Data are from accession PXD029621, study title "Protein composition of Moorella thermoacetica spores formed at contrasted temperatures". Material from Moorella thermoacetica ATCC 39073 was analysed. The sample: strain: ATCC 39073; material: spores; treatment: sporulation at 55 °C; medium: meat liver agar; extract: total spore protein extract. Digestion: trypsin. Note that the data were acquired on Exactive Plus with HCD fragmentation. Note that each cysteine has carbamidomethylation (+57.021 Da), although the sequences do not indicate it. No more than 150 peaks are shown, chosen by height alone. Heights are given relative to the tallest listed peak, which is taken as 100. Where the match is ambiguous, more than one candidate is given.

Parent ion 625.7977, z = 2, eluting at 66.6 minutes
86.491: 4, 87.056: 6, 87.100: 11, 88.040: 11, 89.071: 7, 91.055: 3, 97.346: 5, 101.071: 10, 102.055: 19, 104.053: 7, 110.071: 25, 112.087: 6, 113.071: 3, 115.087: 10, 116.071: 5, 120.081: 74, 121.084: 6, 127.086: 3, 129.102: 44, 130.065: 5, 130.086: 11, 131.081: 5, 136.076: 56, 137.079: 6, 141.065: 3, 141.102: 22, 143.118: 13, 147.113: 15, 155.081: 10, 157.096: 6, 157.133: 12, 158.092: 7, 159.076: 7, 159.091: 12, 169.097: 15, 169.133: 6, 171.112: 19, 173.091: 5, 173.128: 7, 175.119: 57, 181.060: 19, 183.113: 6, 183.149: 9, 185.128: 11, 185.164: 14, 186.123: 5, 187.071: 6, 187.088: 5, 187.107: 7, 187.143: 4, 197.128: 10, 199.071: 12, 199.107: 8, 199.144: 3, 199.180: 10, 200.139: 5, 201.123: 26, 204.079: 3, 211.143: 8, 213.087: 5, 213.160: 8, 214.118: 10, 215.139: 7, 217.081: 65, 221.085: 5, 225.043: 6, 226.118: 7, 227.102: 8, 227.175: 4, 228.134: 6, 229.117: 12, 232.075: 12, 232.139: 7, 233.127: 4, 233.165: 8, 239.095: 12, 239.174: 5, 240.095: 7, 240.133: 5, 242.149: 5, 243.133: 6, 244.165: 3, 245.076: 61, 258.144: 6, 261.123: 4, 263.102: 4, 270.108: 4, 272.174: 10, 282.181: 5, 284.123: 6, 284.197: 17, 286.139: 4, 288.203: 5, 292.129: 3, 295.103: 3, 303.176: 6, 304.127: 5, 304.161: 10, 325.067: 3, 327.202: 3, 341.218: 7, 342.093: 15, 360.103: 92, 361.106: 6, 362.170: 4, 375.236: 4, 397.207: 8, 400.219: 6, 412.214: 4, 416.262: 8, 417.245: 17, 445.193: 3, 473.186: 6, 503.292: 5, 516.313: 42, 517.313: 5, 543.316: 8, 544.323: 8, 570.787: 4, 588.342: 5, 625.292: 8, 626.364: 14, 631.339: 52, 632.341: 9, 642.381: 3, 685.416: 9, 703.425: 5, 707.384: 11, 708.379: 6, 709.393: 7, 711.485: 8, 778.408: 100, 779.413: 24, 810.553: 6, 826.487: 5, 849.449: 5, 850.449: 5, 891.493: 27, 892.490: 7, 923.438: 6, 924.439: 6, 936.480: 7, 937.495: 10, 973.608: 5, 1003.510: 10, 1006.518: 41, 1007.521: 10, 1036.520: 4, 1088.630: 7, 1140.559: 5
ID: DEDLFDVIER
Posterior probability: 99%
Modifications: none
Theoretical neutral mass: 1249.5826 Da
Error: -1.4 ppm
Share of listed intensity explained: 48%
Cleavages seen: 8 of 9
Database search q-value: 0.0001
Residues whose order the peaks leave open: D1-E2
Interpreted peaks: 175.119 -> y1, 304.161 -> y2, 417.245 -> y3, 516.313 -> y4, 631.339 -> y5, 778.408 -> y6, 891.493 -> y7, 1006.518 -> y8, 245.076 -> b2, 360.103 -> b3, 473.186 -> b4, 158.092 -> y1-NH3, 400.219 -> y3-NH3, 342.093 -> b3-H2O, 88.040 -> a1, 217.081 -> a2, 445.193 -> a4, 185.164 -> internal VI-CO, 201.123 -> internal DL-CO, 213.160 -> internal VI, 215.139 -> internal IE-CO, 229.117 -> internal DL, 243.133 -> internal IE, 263.102 -> internal FD, 362.170 -> internal FDV, 102.055 -> Imm-E, 112.087 -> Imm-R-NH3, 120.081 -> Imm-F, 121.084 -> Imm-F isotope, 361.106 -> b3 isotope, 517.313 -> y4 isotope, 632.341 -> y5 isotope, 779.413 -> y6 isotope, 892.490 -> y7 isotope, 1007.521 -> y8 isotope